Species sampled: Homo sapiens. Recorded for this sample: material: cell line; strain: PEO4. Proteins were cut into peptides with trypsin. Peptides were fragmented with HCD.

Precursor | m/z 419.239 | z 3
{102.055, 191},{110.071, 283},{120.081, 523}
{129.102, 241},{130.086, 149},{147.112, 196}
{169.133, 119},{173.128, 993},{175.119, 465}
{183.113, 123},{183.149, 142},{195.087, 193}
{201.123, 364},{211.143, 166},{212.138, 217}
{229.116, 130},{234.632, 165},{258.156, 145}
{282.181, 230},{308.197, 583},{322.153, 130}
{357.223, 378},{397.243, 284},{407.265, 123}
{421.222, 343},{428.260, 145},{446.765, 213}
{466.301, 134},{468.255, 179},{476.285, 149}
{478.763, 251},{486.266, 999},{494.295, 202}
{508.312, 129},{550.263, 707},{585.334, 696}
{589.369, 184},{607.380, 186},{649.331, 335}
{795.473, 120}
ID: LSVPPLVEVM[+15.9949]R (firm, 99%)
Modifications: oxidation on M10
Explained intensity: 78%
Protein match: Basal cell adhesion molecule (BCAM, P50895)
Residues: 35-45
Order not fixed by the main ion series: L1-S2
Annotated peaks:
102.055: E immonium
173.128: a2
175.119: y1
183.113: b2-H2O
183.149: internal-PL-CO
201.123: b2
211.143: internal-PL
229.116: internal-VE
258.156: y2-CH4SO
282.181: b3-H2O
308.197: internal-PPL
322.153: y2
357.223: y3-CH4SO
397.243: b4
407.265: internal-VPPL
421.222: y3
446.765: y8-CH4SO 2+
466.301: a5
476.285: b5-H2O
478.763: y8 2+
486.266: y4-CH4SO
494.295: b5
550.263: y4
585.334: y5-CH4SO
589.369: b6-H2O
607.380: b6
649.331: y5
795.473: y7-CH4SO